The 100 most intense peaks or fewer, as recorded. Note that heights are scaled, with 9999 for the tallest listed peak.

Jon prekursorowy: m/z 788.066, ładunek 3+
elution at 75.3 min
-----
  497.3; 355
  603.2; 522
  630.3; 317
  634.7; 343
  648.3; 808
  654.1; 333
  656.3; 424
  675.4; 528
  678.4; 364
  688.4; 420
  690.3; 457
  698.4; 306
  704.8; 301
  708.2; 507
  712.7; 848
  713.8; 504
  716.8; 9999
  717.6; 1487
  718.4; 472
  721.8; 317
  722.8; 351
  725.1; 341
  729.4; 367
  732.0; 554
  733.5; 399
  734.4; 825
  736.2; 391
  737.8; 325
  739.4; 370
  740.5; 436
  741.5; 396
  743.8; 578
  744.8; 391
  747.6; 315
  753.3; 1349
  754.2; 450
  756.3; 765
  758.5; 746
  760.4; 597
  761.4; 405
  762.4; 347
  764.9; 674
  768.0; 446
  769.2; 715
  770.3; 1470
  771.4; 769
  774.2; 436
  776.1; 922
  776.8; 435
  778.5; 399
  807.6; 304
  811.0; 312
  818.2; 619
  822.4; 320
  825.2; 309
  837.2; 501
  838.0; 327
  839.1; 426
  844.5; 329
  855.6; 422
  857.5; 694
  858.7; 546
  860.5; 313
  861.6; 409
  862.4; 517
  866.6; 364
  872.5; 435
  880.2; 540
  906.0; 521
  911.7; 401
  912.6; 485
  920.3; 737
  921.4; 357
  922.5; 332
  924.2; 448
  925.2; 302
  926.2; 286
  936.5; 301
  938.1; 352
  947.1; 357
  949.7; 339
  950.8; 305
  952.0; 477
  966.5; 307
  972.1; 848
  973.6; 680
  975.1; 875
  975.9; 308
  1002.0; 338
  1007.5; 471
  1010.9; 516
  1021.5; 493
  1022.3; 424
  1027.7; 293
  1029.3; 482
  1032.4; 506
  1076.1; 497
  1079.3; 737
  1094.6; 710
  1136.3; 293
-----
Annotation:
734.4 y6
1007.5 y8 +SW
753.3 y13(2+)
975.1 y17(2+)
630.3 b7
857.5 b9 +KV
Call: ASALACLKVPEANSSWMDTVIR
Chance of being right: 99%
Intensity explained: 8%; Bond coverage: 5 of 21; Measured neutral mass: 2361.176 Da

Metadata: enzyme=trypsin. Fragmentation used: CID. Low-resolution MS/MS; allow 0.5 m/z on fragment masses.